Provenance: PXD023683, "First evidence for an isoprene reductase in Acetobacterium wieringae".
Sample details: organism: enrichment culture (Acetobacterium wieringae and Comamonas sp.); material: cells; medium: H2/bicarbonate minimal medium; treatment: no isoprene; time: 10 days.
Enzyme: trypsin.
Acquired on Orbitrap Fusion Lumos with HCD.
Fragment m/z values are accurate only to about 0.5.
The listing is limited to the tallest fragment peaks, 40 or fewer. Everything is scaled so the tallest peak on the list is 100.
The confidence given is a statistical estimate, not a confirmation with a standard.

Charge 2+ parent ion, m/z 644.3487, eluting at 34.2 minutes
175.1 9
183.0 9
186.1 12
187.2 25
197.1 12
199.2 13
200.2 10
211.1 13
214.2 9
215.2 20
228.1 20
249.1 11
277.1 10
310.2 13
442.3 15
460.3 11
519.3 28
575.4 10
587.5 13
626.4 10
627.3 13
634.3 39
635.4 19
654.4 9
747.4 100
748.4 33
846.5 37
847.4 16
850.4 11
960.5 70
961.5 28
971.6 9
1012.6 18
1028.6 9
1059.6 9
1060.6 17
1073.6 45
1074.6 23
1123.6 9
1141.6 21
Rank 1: LTLNVLDQSER 0.99
Calculated monoisotopic mass: 1286.6830 Da
Error: -0.1 ppm
Intensity explained: 64%
Bonds covered: 7 of 10
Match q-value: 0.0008
Fragment annotation:
175.1: y1+
187.2: a2+
197.1: b2-H2O+
215.2: b2+
310.2: b3-H2O+
442.3: b4+
519.3: y4+
634.3: y5+
654.4: b6+
747.4: y6+
748.4: y6+ M+1
846.5: y7+
847.4: y7+ M+1
960.5: y8+
961.5: y8+ M+1
1073.6: y9+
1074.6: y9+ M+1